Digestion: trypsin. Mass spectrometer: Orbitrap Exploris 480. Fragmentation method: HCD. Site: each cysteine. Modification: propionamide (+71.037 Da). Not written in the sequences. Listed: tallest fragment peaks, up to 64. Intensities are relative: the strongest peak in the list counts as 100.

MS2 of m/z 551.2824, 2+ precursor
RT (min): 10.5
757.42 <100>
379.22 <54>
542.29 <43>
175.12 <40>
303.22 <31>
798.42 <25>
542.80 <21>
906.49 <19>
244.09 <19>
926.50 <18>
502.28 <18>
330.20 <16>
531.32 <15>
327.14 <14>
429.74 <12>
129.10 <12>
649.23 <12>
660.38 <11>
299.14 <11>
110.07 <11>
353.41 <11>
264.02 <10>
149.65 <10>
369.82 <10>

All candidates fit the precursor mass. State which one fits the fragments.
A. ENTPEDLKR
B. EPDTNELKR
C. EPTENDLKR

Answer: A

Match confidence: 0.99
Identified fragments:
m/z 175.12: y1
m/z 303.22: y2
m/z 531.32: y4
m/z 660.38: y5
m/z 757.42: y6
m/z 379.22: y6++
m/z 429.74: y7++
m/z 244.09: b2
m/z 327.14: b3-H2O